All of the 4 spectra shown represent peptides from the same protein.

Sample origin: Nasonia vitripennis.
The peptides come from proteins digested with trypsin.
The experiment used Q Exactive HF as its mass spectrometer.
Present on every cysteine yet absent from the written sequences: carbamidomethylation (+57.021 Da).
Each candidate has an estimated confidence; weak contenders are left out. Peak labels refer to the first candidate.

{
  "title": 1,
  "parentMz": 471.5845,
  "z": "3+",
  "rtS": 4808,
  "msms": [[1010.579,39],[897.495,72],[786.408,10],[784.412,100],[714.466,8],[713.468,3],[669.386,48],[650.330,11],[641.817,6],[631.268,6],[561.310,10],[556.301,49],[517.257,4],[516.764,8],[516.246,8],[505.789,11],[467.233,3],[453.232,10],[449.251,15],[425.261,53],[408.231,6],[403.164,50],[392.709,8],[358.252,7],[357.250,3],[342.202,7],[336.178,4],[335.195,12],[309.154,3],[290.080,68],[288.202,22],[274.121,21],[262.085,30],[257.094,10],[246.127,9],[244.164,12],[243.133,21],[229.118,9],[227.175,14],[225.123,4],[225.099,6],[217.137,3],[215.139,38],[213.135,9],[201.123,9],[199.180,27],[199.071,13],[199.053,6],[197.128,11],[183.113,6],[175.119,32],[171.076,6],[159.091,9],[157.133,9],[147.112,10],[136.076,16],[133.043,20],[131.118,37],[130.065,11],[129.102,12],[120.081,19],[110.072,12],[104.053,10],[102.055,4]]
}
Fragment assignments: y1+ at 175.119, y2+ at 288.202, y3+ at 425.261, y3++ at 213.135, y4+ at 556.301, y5+ at 669.386, y5++ at 335.195, y6+ at 784.412, y6++ at 392.709, y7+ at 897.495, y7++ at 449.251, y8+ at 1010.579, y8++ at 505.789, y10++ at 650.330, b2+ at 274.121, b3+ at 403.164, b4+ at 516.246, y3-NH3+ at 408.231, y9-H2O++ at 561.310, y10-NH3++ at 641.817, a2+ at 246.127, int. LL-CO at 199.180, int. LD-CO at 201.123, int. EL-CO at 215.139, int. EL-H2O at 225.123, int. LL at 227.175, int. LD at 229.118, int. EL at 243.133, int. CE-CO at 262.085, int. CE at 290.080, int. LLD at 342.202, imm E at 102.055, imm M at 104.053, imm H at 110.072, imm C(cam) at 133.043
Peptide call: ICELLDLMHIR (99%)

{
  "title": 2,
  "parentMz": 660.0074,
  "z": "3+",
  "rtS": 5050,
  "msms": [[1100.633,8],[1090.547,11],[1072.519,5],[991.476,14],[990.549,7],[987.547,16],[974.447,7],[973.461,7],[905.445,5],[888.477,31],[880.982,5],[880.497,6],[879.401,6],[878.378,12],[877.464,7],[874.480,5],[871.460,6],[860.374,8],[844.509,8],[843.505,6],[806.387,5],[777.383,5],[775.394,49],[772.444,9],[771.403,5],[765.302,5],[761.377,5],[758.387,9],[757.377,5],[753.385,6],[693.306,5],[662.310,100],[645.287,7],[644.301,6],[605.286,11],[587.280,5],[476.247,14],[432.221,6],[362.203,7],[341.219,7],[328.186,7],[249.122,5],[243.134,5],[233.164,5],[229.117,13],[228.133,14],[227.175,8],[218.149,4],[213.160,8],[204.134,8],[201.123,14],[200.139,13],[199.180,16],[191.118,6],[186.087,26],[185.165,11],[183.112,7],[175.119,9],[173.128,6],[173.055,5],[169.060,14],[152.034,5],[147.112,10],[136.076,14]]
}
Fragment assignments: y1+ at 147.112, y2+ at 204.134, y4+ at 362.203, y5+ at 476.247, y6+ at 605.286, y7+ at 662.310, y8+ at 775.394, y9+ at 888.477, y10+ at 987.547, y11+ at 1100.633, b2+ at 186.087, b7+ at 765.302, b8+ at 878.378, b9+ at 991.476, b10+ at 1090.547, y6-H2O+ at 587.280, y7-H2O+ at 644.301, y7-NH3+ at 645.287, y8-H2O+ at 757.377, y9-NH3+ at 871.460, b2-NH3+ at 169.060, b8-H2O+ at 860.374, b9-H2O+ at 973.461, b9-NH3+ at 974.447, b10-H2O+ at 1072.519, int. LV-CO at 185.165, int. IL-CO at 199.180, int. LV at 213.160, int. IL at 227.175, int. EI at 243.134, int. FT at 249.122
Peptide call: GQFTDSEILVLLGENGTGK (99%)

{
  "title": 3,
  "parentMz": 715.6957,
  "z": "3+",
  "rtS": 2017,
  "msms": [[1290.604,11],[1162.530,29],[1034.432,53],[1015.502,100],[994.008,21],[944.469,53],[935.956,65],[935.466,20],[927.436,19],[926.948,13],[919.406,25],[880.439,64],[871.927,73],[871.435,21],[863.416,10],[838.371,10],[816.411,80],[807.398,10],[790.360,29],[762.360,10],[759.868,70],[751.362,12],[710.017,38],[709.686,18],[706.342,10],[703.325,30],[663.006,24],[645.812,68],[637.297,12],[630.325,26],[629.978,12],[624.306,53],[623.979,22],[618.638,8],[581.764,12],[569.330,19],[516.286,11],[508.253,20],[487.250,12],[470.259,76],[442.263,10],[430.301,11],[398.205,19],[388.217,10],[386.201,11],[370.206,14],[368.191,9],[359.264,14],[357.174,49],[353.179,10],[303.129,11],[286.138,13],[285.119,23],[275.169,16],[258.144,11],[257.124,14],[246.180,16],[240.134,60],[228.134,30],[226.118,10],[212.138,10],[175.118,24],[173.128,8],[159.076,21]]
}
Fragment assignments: y1+ at 175.118, y4+ at 516.286, y5+ at 630.325, y6+ at 790.360, y7+ at 919.406, y8+ at 1034.432, y9+ at 1162.530, y9++ at 581.764, y10+ at 1290.604, y10++ at 645.812, y11++ at 703.325, y12++ at 759.868, y13++ at 816.411, y14++ at 880.439, y15++ at 944.469, y15+++ at 629.978, y16++ at 994.008, y16+++ at 663.006, b2+ at 159.076, b3+ at 258.144, b4+ at 386.201, y10-NH3++ at 637.297, y12-NH3++ at 751.362, y13-H2O++ at 807.398, y14-H2O++ at 871.435, y14-NH3++ at 871.927, y15-H2O++ at 935.466, y15-NH3++ at 935.956, b3-H2O+ at 240.134, b4-H2O+ at 368.191, b15-H2O++ at 863.416, b16-H2O++ at 927.436, p-H2O+++ at 709.686, p-NH3+++ at 710.017, int. VQ at 228.134, int. QQ at 257.124, int. QQL at 370.206, int. QLLD at 470.259, int. DKKD at 487.250
Peptide call: GTVQQLLDKKDECNNQVR (99%)

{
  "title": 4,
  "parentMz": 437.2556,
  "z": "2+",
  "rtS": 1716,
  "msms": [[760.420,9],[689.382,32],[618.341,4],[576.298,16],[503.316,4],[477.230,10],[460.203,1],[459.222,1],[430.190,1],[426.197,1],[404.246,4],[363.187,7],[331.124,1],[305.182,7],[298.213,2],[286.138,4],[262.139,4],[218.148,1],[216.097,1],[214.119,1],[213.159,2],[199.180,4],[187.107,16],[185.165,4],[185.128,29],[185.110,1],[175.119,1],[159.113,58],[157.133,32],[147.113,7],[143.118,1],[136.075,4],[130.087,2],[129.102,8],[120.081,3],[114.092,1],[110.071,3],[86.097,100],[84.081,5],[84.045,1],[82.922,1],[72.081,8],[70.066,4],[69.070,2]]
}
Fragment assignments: y1+ at 147.113, y2+ at 262.139, y3+ at 363.187, y4+ at 477.230, y5+ at 576.298, y6+ at 689.382, y7+ at 760.420, b2+ at 185.128, b3+ at 298.213, y1-H2O+ at 129.102, y1-NH3+ at 130.087, y4-H2O+ at 459.222, y4-NH3+ at 460.203, a2+ at 157.133, int. IV-CO at 185.165, int. IV at 213.159, int. VN at 214.119, int. NT at 216.097, int. NTD at 331.124, int. VNTD at 430.190, imm V at 72.081, imm K-NH3 at 84.081, imm L/I at 86.097
Peptide call: IAIVNTDK (99%)

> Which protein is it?
ATP-binding cassette sub-family E member 1 (100124231, A0A7M7H9Z0).

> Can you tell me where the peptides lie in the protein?
IAIVNTDK (16-23), GTVQQLLDKKDECNNQVR (190-207), ICELLDLMHIR (208-218), GQFTDSEILVLLGENGTGK (375-393).

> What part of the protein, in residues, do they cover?
Covered residues: 56/608 (9%).